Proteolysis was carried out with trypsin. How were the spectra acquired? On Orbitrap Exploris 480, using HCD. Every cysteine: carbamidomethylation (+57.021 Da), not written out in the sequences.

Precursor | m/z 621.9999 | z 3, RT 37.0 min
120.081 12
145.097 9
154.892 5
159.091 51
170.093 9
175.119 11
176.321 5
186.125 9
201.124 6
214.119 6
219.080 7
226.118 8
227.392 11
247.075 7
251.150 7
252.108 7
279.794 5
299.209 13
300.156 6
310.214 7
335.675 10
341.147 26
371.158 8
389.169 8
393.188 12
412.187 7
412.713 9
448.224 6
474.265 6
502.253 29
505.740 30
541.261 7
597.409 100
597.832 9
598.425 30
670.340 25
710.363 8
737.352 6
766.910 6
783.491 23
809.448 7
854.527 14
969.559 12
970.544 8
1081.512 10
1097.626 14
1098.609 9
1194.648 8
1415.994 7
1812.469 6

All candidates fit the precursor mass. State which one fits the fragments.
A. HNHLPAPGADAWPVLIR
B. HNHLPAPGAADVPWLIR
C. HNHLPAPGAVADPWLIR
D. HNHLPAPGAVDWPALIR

Candidate A.

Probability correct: 90%
Interpreted peaks: 175.119 = y1; 597.409 = y5; 299.209 = y5²⁺; 783.491 = y6; 854.527 = y7; 969.559 = y8; 1097.626 = y10; 1194.648 = y11; 597.832 = y11²⁺; 252.108 = b2; 389.169 = b3; 502.253 = b4; 300.156 = b5²⁺; 670.340 = b6; 335.675 = b6²⁺; 412.713 = b8²⁺; 448.224 = b9²⁺; 505.740 = b10²⁺; 1081.512 = b11; 541.261 = b11²⁺; 371.158 = b3-H2O; 226.118 = int APG; 251.150 = int HL; 310.214 = int PVL; 341.147 = int PGAD; 159.091 = Imm-W